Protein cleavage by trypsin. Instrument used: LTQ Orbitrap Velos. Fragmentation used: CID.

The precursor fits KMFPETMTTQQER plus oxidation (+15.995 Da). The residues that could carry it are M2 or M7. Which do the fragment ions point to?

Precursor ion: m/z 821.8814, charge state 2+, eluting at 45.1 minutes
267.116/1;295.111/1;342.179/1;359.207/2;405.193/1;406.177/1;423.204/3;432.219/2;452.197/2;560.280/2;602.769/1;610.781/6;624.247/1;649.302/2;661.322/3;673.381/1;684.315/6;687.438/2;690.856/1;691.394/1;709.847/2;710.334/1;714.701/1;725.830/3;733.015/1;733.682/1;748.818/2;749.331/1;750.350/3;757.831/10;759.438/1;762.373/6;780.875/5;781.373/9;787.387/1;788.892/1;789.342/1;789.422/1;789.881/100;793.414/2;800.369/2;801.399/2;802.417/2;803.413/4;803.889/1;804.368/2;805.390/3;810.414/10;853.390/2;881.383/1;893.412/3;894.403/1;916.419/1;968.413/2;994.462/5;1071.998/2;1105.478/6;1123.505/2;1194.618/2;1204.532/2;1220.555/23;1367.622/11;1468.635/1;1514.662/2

There is a fit between y10++ at 610.781, y10 at 1220.555 and y11 at 1367.622 and M2, and none between y10++ at 610.781, y10 at 1220.555 and y11 at 1367.622 and M7. Site = M2; peptide = KM(+15.99)FPETMTTQQER.

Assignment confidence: 0.99
Assigned peaks: b3-CH4SO at 359.21; b3-H2O at 405.19; b3-NH3 at 406.18; b3 at 423.20; y3 at 432.22; y4 at 560.28; y10++ at 610.78; b5 at 649.30; y5 at 661.32; y11++ at 684.32; b12-H2O++ at 725.83; y12-H2O++ at 748.82; y12-NH3++ at 749.33; b6 at 750.35; y12++ at 757.83; y6 at 762.37; precursor-CH4SO++ at 789.88; a7 at 853.39; b7 at 881.38; y7 at 893.41; y8 at 994.46; y9-H2O at 1105.48; y9 at 1123.51; y10 at 1220.56; y11 at 1367.62; b12 at 1468.64; y12 at 1514.66